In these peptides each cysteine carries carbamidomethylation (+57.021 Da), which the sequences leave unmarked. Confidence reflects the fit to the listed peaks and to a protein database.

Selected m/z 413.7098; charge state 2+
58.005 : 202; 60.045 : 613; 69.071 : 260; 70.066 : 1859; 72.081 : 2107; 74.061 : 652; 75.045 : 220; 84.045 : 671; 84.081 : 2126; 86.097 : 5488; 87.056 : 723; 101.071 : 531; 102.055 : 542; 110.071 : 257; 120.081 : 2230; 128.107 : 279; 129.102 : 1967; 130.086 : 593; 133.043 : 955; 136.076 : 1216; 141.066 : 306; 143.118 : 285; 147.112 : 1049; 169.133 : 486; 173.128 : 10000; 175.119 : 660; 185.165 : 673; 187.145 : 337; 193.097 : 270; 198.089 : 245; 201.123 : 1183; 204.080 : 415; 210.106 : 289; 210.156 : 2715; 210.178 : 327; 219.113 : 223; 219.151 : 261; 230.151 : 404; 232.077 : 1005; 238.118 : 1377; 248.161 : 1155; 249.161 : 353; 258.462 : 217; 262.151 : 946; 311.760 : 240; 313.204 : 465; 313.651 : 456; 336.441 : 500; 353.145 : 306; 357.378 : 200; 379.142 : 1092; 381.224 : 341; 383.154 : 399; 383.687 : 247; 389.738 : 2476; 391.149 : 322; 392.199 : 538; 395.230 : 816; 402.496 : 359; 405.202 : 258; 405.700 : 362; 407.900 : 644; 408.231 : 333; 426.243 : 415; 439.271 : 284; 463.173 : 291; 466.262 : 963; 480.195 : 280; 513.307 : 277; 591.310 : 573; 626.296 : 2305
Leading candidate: SLCAFTK, probability 99%
Theoretical neutral mass: 825.4055 Da; Share of listed intensity explained: 56%; Measured neutral mass: 825.405 Da; Residues the ladder does not order: S1-L2
Peak identities: y_1 +K (147.112), y_2 +T (248.161), y_3 +F (395.230), y_4 +A (466.262), y_5 +C (626.296), y_5^2 (313.651), b_2 +SL (201.123), y_1-18 (129.102), y_1-17 (130.086), y_2-18 (230.151), a_1 (60.045), a_2 (173.128), internal CA-28 (204.080), internal AF (219.113), internal CA (232.077), internal CAF (379.142), internal CAFT (480.195), imm T (74.061), imm K-17 (84.081), imm L/I (86.097), imm F (120.081), imm C(cam) (133.043), y_2 13C (249.161)

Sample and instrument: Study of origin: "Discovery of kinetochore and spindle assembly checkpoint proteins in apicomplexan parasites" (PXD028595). Material from Plasmodium berghei anka was analysed. Conditions of this sample: strain: ANKA; extract: immunoprecipitation (on-bead digest). Acquisition instrument: Q Exactive HF.